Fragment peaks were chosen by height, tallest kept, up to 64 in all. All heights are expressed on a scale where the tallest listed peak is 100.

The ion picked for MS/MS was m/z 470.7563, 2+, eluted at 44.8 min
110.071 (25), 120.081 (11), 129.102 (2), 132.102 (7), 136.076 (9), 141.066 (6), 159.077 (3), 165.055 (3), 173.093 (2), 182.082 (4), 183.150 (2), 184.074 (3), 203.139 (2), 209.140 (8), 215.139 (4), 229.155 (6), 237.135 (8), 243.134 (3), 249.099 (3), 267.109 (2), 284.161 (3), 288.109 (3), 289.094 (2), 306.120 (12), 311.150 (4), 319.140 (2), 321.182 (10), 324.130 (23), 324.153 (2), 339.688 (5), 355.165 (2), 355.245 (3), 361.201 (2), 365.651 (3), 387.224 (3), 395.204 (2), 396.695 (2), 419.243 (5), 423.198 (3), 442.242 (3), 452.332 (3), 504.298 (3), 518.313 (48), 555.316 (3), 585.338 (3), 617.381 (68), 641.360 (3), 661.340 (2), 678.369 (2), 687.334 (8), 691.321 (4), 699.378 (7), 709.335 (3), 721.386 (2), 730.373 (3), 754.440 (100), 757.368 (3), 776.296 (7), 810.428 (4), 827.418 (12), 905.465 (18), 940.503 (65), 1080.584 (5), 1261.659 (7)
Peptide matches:
1. GEHVVRML (very high, 99%)
Modified residues: none | Chemical formula: C40H69N13O11S | Calculated monoisotopic mass: 939.4960 Da | Share of listed intensity explained: 68% | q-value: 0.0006 | Protein match: 3 beta-hydroxysteroid dehydrogenase type 7 (HSD3B7, Q9H2F3) | Position in protein: 22-29 | Species: Homo sapiens | Precursor neutral mass: 939.498 Da
Fragment ions: 110.071 = immonium H; 132.102 = y1; 159.077 = a2; 209.140 = HV-CO internal; 237.135 = HV internal; 249.099 = EH-H2O internal; 267.109 = EH internal; 306.120 = b3-H2O; 324.130 = b3; 339.688 = b6++; 355.245 = VVR internal; 395.204 = a4; 396.695 = b7-NH3++; 419.243 = y3; 423.198 = b4; 442.242 = y7++; 518.313 = y4; 617.381 = y5; 661.340 = b6-NH3; 678.369 = b6; 754.440 = y6; 940.503 = parent

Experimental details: The sample analysed here came from Homo sapiens. Experimental condition: material: primary tumor tissue (large intestine); clinical group: colorectal adenocarcinoma; extract: HLA class I peptides (W6/32 immunoprecipitation). Peptides analyzed as is, no protease digest. What were the spectra measured on? Orbitrap Ascend.